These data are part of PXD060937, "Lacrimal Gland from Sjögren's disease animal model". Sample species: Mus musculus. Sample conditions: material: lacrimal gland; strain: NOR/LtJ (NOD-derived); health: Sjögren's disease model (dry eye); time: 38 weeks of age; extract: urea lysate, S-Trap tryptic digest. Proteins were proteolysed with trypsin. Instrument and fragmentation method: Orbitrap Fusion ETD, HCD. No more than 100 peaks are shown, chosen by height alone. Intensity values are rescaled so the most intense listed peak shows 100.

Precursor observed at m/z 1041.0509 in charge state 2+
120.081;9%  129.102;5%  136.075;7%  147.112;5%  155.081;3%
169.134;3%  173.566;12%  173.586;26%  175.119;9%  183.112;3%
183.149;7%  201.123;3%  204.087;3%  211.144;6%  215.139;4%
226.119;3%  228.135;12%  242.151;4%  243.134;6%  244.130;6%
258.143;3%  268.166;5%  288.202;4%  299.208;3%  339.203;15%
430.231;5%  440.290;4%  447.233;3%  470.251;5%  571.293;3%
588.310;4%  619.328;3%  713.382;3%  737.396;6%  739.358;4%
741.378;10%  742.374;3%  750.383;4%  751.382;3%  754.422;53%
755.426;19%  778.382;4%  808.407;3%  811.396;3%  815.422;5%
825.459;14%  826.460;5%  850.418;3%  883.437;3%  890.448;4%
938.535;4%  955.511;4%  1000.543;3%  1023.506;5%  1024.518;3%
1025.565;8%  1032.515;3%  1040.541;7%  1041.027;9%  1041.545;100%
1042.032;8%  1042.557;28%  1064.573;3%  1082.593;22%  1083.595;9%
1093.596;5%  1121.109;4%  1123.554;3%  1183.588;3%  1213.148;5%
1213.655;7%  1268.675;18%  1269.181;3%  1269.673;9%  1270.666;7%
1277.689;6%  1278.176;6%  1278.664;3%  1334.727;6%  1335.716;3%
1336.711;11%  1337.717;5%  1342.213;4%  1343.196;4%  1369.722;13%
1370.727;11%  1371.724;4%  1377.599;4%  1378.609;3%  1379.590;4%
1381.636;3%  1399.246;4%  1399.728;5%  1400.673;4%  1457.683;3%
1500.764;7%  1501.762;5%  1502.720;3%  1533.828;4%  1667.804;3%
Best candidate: LEPLQMTWGSLAPPLGNTR
Probability: 99%
Elemental formula: C93H149N25O27S
Precursor mass error: +4.7 ppm
Share of listed intensity explained: 35%
Bond coverage: 11 of 18
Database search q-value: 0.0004
From protein: Serine/threonine-protein phosphatase 6 regulatory subunit 1 (Ppp6r1, Q7TSI3)
Residues: 337-355
Protein's organism: Mus musculus
Observed mass: 2080.087 Da
Residues whose order the peaks leave open: L1-E2, P3-Q5, P13-L15, G16-T18
Peak identities: y7 = 754.422, y11 = 1082.593, y7 13C = 755.426, y12 = 1268.675, internal PLQ = 339.203, y8 = 825.459, y13 = 1369.722, y13 13C = 1370.727, y1 = 175.119, y12 13C = 1269.673, y11 13C = 1083.595, y10 = 1025.565, y14 = 1500.764, y12 13C2 = 1270.666, b2 = 243.134, y7-NH3 = 737.396, y8 13C = 826.460, internal PLG = 268.166, y14 13C = 1501.762, y13 13C2 = 1371.724, y9 = 938.535, a2 = 215.139, y4 = 447.233, internal GSL = 258.143, internal PLQMT = 571.293